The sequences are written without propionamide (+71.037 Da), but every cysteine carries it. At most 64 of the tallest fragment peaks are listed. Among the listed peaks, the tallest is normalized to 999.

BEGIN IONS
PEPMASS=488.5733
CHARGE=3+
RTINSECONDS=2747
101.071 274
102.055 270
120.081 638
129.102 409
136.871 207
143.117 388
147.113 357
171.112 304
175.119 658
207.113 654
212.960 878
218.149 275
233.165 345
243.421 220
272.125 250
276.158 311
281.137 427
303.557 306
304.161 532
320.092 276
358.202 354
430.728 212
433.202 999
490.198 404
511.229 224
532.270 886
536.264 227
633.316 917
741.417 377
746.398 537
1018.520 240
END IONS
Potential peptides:
#1 VAGM[+15.9949]DVELTVEER (confidence 0.99)
Formula: C60H102N16O24S
Calculated mass: 1462.6974 Da
Mass error: +0.5 ppm
Intensity explained: 48%
Source protein: 14-3-3 protein epsilon (YWHAE, P62261)
Residues: 30-42
Taxon: Bos taurus
Labelled peaks:
  175.119 y1
  304.161 y2
  433.202 y3
  532.270 y4
  633.316 y5
  746.398 y6
  171.112 b2
  490.198 b5
  536.264 y9-H2O^2+
  143.117 a2
  320.092 int(GM[+15.9949]D)
  102.055 Imm-E

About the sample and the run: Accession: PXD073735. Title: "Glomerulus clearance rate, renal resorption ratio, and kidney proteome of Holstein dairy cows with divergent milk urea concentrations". Sample species: Bos taurus. Sample conditions: strain: German Holstein; material: kidney cortex and medulla; medium: total mixed ration, 15% crude protein. Proteolysis was carried out with trypsin. Instrument of acquisition: Q Exactive HF.